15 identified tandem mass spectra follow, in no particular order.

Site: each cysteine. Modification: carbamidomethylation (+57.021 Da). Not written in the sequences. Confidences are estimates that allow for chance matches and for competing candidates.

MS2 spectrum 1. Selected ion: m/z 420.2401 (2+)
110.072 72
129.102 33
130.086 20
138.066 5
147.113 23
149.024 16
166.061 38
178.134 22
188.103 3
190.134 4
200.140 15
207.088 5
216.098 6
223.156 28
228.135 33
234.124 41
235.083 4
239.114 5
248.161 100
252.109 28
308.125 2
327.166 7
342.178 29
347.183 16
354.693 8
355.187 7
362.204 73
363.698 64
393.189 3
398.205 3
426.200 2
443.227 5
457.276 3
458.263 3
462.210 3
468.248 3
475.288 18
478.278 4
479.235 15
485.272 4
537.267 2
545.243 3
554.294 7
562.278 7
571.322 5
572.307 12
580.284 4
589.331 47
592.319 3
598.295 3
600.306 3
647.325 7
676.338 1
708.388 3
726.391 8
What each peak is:
ion	m/z
Imm-H	110.072
y1-H2O+	129.102
y1-NH3+	130.086
y1+	147.113
int NT-CO	188.103
int NL-CO	200.140
int NT	216.098
a2+	223.156
int NL	228.135
y2+	248.161
int HN	252.109
int NLN	342.178
y6-H2O++	354.693
y6-NH3++	355.187
y3+	362.204
y6++	363.698
int NLNT	443.227
y4-H2O+	457.276
y4-NH3+	458.263
y4+	475.288
b4+	478.278
int HNLN	479.235
y5-H2O+	571.322
y5-NH3+	572.307
y5+	589.331
b5+	592.319
b6-NH3+	676.338
y6+	726.391
Assignment: LHNLNTK
Confidence: almost certain
Other contenders: none
Backbone bonds with an ion: 6 of 6
Precursor neutral mass: 838.466 Da

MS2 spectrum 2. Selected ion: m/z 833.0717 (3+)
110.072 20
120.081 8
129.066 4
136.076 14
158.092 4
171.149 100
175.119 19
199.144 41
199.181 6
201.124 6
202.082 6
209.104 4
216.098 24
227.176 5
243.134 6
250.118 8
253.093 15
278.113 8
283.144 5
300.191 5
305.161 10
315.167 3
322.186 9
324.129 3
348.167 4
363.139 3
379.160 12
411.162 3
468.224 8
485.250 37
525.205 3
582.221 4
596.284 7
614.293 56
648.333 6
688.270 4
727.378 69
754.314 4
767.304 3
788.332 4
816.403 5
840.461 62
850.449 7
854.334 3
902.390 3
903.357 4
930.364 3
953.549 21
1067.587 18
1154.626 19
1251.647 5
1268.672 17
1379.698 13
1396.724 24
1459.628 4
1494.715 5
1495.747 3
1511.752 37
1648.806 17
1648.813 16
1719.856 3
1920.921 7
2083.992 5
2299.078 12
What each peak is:
ion	m/z
Imm-H	110.072
Imm-F	120.081
Imm-Y	136.076
y1-NH3+	158.092
a2+	171.149
y1+	175.119
b2+	199.144
int LL-CO	199.181
int VT	201.124
int NS	202.082
int AH	209.104
int TN	216.098
int LL	227.176
int IE	243.134
int NY-CO	250.118
int HD	253.093
int NY	278.113
b3+	300.191
y2-NH3+	305.161
int VTN	315.167
y2+	322.186
int AHD	324.129
int TNY	379.160
int SAHD	411.162
y3-NH3+	468.224
y3+	485.250
y4-H2O+	596.284
y4+	614.293
y5+	727.378
y13-NH3++	816.403
y6+	840.461
y7+	953.549
y8+	1067.587
y9+	1154.626
y10-NH3+	1251.647
y10+	1268.672
y11-NH3+	1379.698
y11+	1396.724
y12-NH3+	1494.715
y12+	1511.752
y13+	1648.806
y14+	1719.856
y16+	1920.921
y17+	2083.992
y19+	2299.078
Assignment: VVTNYNSAHDQNSNLLIEYFR
Confidence: almost certain
Other contenders: none
Backbone bonds with an ion: 18 of 20
Precursor neutral mass: 2496.193 Da

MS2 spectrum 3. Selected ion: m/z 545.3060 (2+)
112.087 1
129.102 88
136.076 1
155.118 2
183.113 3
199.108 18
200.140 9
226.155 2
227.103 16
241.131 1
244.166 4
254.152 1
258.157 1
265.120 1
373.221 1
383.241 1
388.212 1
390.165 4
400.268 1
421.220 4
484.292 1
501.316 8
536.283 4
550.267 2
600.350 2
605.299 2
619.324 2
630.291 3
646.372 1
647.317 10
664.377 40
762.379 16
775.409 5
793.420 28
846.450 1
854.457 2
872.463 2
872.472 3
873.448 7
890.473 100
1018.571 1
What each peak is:
ion	m/z
Imm-R-NH3	112.087
y1-H2O+	129.102
Imm-Y	136.076
b2-NH3+	183.113
int PE-CO	199.108
b2+	200.140
y2-H2O+	226.155
int PE	227.103
y2+	244.166
int TR	258.157
int YT	265.120
y3-NH3+	383.241
y6-H2O++	388.212
int PEY	390.165
y3+	400.268
int YTR	421.220
y4-NH3+	484.292
y4+	501.316
y5-H2O+	646.372
int PEYTR	647.317
y5+	664.377
y6-H2O+	775.409
y6+	793.420
b7+	846.450
y7-H2O+	872.463
y7-NH3+	873.448
y7+	890.473
y8+	1018.571
Assignment: AKPEYTRPK
Confidence: almost certain
Other contenders: none
Backbone bonds with an ion: 7 of 8
Precursor neutral mass: 1088.597 Da

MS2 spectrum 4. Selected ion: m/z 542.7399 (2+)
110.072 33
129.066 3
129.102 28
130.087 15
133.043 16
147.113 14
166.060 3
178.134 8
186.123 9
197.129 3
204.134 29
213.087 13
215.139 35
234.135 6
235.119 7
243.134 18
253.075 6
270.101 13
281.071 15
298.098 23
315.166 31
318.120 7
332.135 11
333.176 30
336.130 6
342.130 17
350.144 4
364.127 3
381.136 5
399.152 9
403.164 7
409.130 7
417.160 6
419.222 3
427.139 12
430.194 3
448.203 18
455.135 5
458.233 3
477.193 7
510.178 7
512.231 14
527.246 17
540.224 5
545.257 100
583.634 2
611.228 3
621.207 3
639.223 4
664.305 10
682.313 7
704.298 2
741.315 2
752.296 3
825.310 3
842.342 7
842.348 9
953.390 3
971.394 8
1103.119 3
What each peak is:
ion	m/z
Imm-H	110.072
y1-H2O+	129.102
y1-NH3+	130.087
Imm-C(cam)	133.043
y1+	147.113
y2-H2O+	186.123
y2+	204.134
int PD	213.087
a2+	215.139
int HP	235.119
b2+	243.134
int CH-CO	270.101
int CH	298.098
y3-H2O+	315.166
y3+	333.176
int PDE	342.130
int HPD	350.144
int PDEG	399.152
b3+	403.164
int ECH-H2O	409.130
int ECH	427.139
y4-H2O+	430.194
y4+	448.203
y8-H2O++	477.193
int CHPD	510.178
a4+	512.231
y5-H2O+	527.246
b4+	540.224
y5+	545.257
y6-H2O+	664.305
y6+	682.313
b6+	752.296
y7+	842.348
y8+	971.394
Assignment: IECHPDEGK
Confidence: almost certain
Other contenders: none
Backbone bonds with an ion: 8 of 8
Precursor neutral mass: 1083.465 Da

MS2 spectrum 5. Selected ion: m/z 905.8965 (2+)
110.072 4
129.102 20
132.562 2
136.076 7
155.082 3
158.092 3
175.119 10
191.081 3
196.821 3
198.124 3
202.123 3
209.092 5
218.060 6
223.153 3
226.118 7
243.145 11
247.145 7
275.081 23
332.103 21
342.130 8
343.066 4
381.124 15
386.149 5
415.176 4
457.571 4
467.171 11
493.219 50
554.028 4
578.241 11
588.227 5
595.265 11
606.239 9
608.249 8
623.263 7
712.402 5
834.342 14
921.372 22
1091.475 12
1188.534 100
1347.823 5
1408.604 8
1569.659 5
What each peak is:
ion	m/z
Imm-Y	136.076
int PG	155.082
y1-NH3+	158.092
y1+	175.119
int CG	218.060
b2-NH3+	226.118
b2+	243.145
int NC	275.081
int NCG	332.103
int PED	342.130
int CGY	381.124
b3-NH3+	386.149
y4+	493.219
a5+	595.265
b5-NH3+	606.239
y5+	608.249
b5+	623.263
y7+	834.342
y8+	921.372
y10+	1091.475
y11+	1188.534
y13+	1408.604
Assignment: KNCGYPGISPEDCASR
Confidence: almost certain
Other contenders: none
Backbone bonds with an ion: 9 of 15
Precursor neutral mass: 1809.778 Da

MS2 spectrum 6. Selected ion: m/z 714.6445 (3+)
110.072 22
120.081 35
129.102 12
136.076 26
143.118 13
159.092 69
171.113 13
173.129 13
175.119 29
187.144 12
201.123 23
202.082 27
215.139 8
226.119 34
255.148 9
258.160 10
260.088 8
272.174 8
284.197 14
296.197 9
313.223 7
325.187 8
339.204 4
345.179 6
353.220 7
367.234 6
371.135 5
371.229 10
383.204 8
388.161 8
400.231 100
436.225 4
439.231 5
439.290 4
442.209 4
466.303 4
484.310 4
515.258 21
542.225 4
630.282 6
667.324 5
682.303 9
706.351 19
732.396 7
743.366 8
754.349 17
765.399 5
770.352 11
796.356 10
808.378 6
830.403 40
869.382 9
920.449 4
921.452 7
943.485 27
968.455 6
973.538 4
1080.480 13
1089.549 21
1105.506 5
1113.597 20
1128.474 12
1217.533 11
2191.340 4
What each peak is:
ion	m/z
Imm-H	110.072
Imm-Y	136.076
Imm-W	159.092
y1+	175.119
b2+	202.082
b3-NH3+	371.135
b3+	388.161
y3+	439.231
y5+	667.324
y6+	754.349
y7+	869.382
y8+	968.455
y9+	1128.474
Assignment: SNWVM(+15.99)TAAHCVDSPMTYR
Confidence: almost certain
Other contenders: none
Backbone bonds with an ion: 9 of 17
Precursor neutral mass: 2140.912 Da

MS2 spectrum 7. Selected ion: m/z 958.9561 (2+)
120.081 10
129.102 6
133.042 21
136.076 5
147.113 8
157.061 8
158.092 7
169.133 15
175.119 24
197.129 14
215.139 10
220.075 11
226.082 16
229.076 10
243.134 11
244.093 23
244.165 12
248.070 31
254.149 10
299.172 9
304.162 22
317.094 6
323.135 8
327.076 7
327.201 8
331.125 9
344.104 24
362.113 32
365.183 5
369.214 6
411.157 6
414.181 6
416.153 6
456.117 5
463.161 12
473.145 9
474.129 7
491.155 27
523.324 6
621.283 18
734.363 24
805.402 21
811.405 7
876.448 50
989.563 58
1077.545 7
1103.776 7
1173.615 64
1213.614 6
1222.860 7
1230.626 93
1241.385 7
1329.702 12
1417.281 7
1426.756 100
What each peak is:
ion	m/z
a1+	133.042
y1-NH3+	158.092
int PV-CO	169.133
y1+	175.119
int PV	197.129
int LT	215.139
a2+	220.075
int NE-H2O	226.082
int NE	244.093
b2+	248.070
int PVG	254.149
y2+	304.162
int SNE	331.125
b3-H2O+	344.104
b3+	362.113
int PSIA	369.214
a4+	463.161
b4-H2O+	473.145
b4-NH3+	474.129
b4+	491.155
y5+	621.283
y6+	734.363
y7+	805.402
y8+	876.448
y11+	1173.615
y12-NH3+	1213.614
y12+	1230.626
y13+	1329.702
y14+	1426.756
Assignment: CSNEPVGPSIAALTSEER
Confidence: almost certain
Other contenders: none
Backbone bonds with an ion: 12 of 17
Precursor neutral mass: 1915.898 Da

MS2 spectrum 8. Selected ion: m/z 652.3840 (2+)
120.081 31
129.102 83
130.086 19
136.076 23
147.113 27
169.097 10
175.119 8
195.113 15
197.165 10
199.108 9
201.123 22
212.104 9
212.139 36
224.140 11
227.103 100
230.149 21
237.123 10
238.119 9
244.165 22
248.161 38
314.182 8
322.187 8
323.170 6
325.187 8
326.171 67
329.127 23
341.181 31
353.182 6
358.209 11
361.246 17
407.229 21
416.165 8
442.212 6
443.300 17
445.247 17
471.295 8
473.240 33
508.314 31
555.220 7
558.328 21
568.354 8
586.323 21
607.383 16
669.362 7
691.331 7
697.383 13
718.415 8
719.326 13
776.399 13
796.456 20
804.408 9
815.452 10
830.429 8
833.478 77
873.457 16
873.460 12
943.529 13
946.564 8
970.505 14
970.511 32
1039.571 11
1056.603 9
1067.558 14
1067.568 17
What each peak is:
ion	m/z
Imm-F	120.081
y1-H2O+	129.102
y1-NH3+	130.086
y1+	147.113
b2-H2O+	212.139
b2+	230.149
y2+	248.161
int PEV	326.171
b3-NH3+	341.181
b3+	358.209
y3+	361.246
a4+	443.300
b4+	471.295
int PEVF	473.240
y4+	508.314
int PEVFL	586.323
y5+	607.383
b6+	697.383
y6-H2O+	718.415
b7+	796.456
y7+	833.478
b8+	943.529
y8+	946.564
b9-NH3+	1039.571
b9+	1056.603
Assignment: KTQIPEVFLTK
Confidence: almost certain
Other contenders: none
Backbone bonds with an ion: 8 of 10
Precursor neutral mass: 1302.753 Da

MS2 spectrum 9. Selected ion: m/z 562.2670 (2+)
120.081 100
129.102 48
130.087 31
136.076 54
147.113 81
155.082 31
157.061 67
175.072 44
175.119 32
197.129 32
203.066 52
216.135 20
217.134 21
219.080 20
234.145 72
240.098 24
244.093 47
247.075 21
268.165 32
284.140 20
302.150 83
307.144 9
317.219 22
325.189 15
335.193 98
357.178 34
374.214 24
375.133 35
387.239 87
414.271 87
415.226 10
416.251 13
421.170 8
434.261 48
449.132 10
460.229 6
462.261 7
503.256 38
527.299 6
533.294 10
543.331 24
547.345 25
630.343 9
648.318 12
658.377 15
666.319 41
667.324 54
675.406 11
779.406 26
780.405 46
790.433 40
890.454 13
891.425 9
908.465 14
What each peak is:
ion	m/z
y1-H2O+	129.102
y1-NH3+	130.087
y1+	147.113
a2+	175.072
b2+	203.066
y2-H2O+	216.135
y2+	234.145
y3+	335.193
int DQI	357.178
int MDQ	375.133
y4-H2O+	416.251
y4+	434.261
b4+	449.132
y5+	547.345
y6-NH3+	658.377
y6+	675.406
y7+	790.433
Assignment: SDMDQIVTSK
Confidence: almost certain
Other contenders: none
Backbone bonds with an ion: 8 of 9
Precursor neutral mass: 1122.519 Da

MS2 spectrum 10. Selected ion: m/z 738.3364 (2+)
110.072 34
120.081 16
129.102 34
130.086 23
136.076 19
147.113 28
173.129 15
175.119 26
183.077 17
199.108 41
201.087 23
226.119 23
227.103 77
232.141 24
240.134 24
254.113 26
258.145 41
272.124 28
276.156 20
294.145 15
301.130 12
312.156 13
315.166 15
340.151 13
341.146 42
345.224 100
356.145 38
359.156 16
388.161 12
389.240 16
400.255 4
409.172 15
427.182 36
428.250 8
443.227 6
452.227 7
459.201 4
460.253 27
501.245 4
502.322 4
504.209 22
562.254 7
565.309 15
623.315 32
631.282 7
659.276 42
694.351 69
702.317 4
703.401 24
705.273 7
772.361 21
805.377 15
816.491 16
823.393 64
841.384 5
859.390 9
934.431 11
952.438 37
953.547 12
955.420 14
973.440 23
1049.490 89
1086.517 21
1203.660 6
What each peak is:
ion	m/z
Imm-Y	136.076
y1+	175.119
y2+	232.141
a3+	312.156
b3+	340.151
y3+	345.224
int PEE	356.145
b4-H2O+	409.172
b4+	427.182
y4-NH3+	443.227
y4+	460.253
y5+	623.315
y6+	694.351
int PEEAYD	705.273
y7-H2O+	805.377
y7+	823.393
y8-H2O+	934.431
y8+	952.438
y9+	1049.490
Assignment: (-17.03)-QDLSPEEAYDLGR
Confidence: almost certain
Other contenders: none
Backbone bonds with an ion: 10 of 12
Precursor neutral mass: 1474.658 Da

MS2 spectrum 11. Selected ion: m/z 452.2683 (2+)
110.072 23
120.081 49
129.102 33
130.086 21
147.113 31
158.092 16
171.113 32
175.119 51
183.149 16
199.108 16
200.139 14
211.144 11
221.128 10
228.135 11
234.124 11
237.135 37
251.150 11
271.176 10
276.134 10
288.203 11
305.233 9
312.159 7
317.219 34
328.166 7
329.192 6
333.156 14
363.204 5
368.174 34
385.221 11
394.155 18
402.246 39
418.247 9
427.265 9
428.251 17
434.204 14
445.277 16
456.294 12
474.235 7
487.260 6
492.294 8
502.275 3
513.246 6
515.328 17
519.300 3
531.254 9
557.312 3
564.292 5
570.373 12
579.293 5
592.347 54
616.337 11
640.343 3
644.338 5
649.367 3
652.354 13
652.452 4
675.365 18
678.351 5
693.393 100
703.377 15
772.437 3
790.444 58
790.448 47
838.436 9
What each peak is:
ion	m/z
Imm-F	120.081
y1-H2O+	129.102
y1-NH3+	130.086
y1+	147.113
a2+	183.149
b2+	211.144
y3+	317.219
int FQG	333.156
y4-H2O+	427.265
y4-NH3+	428.251
int TFQG	434.204
y4+	445.277
int PTFQ	474.235
int PTFQG	531.254
y5+	592.347
b6+	644.338
y6+	693.393
y7-H2O+	772.437
y7+	790.448
Assignment: IPTFQGLK
Confidence: almost certain
Other contenders: none
Backbone bonds with an ion: 7 of 7
Precursor neutral mass: 902.522 Da

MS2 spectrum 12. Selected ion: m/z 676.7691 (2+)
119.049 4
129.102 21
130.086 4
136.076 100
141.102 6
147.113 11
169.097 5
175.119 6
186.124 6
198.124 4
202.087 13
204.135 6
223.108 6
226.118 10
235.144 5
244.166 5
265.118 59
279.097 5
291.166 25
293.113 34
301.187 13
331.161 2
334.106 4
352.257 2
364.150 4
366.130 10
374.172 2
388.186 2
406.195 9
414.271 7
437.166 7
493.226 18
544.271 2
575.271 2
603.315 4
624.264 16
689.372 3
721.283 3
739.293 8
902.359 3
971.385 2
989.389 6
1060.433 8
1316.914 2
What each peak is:
ion	m/z
y1-H2O+	129.102
y1-NH3+	130.086
Imm-Y	136.076
y1+	147.113
y2-H2O+	186.124
y2+	204.135
a2+	265.118
int YD	279.097
y3+	291.166
b2+	293.113
int DMS	334.106
b3+	364.150
int SYD	366.130
y4-H2O+	388.186
y4+	406.195
int ASYD	437.166
y5+	493.226
y6+	624.264
y7-H2O+	721.283
y7+	739.293
y8+	902.359
y9-H2O+	971.385
y9+	989.389
y10+	1060.433
Assignment: YEASYDMSDSGK
Confidence: almost certain
Other contenders: none
Backbone bonds with an ion: 10 of 11
Precursor neutral mass: 1351.524 Da

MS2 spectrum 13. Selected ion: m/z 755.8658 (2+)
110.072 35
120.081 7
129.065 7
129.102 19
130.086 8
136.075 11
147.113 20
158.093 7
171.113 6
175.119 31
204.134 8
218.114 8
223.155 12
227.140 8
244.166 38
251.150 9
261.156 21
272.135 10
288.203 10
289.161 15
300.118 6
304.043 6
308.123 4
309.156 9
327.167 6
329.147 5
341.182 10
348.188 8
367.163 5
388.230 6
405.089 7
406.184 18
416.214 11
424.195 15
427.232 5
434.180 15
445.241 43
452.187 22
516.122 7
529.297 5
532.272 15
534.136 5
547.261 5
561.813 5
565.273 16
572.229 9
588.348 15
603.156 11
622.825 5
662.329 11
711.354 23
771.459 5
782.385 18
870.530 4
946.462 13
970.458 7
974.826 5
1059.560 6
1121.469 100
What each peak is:
ion	m/z
Imm-H	110.072
y1-H2O+	129.102
y1-NH3+	130.086
y1+	147.113
y2+	204.134
y3+	261.156
int SPSG	329.147
y4+	348.188
a4+	424.195
y5-H2O+	427.232
b4-H2O+	434.180
y5+	445.241
b4+	452.187
y6+	532.272
b5-H2O+	547.261
b5+	565.273
y9+	946.462
Assignment: ENAHIVEWSPSGGK
Confidence: almost certain
Other contenders: none
Backbone bonds with an ion: 8 of 13
Precursor neutral mass: 1509.717 Da

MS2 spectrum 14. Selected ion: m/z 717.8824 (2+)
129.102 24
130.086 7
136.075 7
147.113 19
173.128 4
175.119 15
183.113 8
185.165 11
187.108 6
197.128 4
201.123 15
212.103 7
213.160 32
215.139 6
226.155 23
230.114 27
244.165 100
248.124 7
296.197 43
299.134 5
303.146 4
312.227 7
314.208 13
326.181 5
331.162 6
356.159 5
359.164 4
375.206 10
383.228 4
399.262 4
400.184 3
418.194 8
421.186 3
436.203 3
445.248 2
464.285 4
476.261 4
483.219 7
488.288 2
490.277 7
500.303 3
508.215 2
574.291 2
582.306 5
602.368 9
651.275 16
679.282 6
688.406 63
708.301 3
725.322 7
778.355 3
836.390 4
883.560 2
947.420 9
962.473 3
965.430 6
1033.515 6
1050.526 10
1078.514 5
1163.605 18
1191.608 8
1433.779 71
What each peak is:
ion	m/z
y1-H2O+	129.102
y1-NH3+	130.086
Imm-Y	136.075
y1+	147.113
y2-H2O+	226.155
y2+	244.165
b2-NH3+	303.146
b8++	483.219
b5+	651.275
b6+	708.301
b7+	836.390
b8-H2O+	947.420
b8+	965.430
a9+	1050.526
b9+	1078.514
a10+	1163.605
b10+	1191.608
Assignment: YRDTDGKELLPK
Confidence: almost certain
Other contenders: none
Backbone bonds with an ion: 7 of 11
Precursor neutral mass: 1433.750 Da

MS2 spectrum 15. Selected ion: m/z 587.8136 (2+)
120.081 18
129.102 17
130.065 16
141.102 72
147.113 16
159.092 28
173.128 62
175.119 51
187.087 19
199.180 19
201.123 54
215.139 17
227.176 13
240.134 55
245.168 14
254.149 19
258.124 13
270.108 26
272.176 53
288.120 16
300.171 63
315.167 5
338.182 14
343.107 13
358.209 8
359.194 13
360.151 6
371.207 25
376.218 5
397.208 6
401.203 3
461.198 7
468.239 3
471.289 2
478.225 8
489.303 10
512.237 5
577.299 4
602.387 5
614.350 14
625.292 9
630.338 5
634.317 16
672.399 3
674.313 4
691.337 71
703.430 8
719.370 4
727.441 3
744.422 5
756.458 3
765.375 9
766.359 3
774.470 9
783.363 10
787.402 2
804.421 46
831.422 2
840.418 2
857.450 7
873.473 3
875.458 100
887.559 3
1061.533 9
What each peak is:
ion	m/z
Imm-W	159.092
int VT-CO	173.128
y1+	175.119
int VT	201.123
int WA	258.124
a2+	272.176
b2+	300.171
int GGVT	315.167
y3-NH3+	360.151
b3+	371.207
y4-NH3+	461.198
y4+	478.225
y5+	577.299
y6+	634.317
y7-NH3+	674.313
y7+	691.337
y8-NH3+	787.402
y8+	804.421
y9-H2O+	857.450
y9+	875.458
y10+	1061.533
Assignment: IWALGGVTSDR
Confidence: almost certain
Other contenders: none
Backbone bonds with an ion: 8 of 10
Precursor neutral mass: 1173.613 Da

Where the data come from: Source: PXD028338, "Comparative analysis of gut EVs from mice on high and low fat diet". Biological source: Mus musculus. Small intestine cultured overnight in EV-depleted RPMI; EVs isolated from the conditioned medium by differential ultracentrifugation and sucrose cushion; FASP trypsin digestion; nano-LC C18 Orbitrap positive-mode data-dependent top-15 HCD MS/MS. Sample details: material: small intestine-derived extracellular vesicles; treatment: high-fat diet; extract: ultracentrifugation and sucrose cushion EV pellet. Protease for the digest: trypsin. Recorded on Q Exactive HF.